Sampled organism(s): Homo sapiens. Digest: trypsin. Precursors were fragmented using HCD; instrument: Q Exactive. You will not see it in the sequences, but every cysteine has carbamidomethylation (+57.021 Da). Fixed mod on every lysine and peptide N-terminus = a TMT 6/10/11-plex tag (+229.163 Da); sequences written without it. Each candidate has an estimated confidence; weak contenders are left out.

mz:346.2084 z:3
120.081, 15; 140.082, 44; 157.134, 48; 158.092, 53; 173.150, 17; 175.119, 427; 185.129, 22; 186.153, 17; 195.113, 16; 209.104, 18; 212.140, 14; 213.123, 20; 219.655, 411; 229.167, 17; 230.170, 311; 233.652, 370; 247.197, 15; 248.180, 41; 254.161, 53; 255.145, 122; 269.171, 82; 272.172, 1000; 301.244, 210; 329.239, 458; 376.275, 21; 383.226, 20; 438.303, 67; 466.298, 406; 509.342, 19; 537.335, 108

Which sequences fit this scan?
#1 VHALDPR, probability 0.95

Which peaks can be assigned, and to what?
272.172 [y2], 329.239 [b1], 175.119 [y1], 466.298 [b2], 233.652 [b2^2], 230.170 [cleaved tag], 301.244 [a1], 255.145 [y2-NH3], 537.335 [b3], 269.171 [b3^2], 438.303 [a2], 158.092 [y1-NH3], 254.161 [y2-H2O], 157.134 [int(AL-CO)], 185.129 [int(AL)], 383.226 [b5^2], 509.342 [a3], 209.104 [int(HA)]

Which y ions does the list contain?
y1 and y2.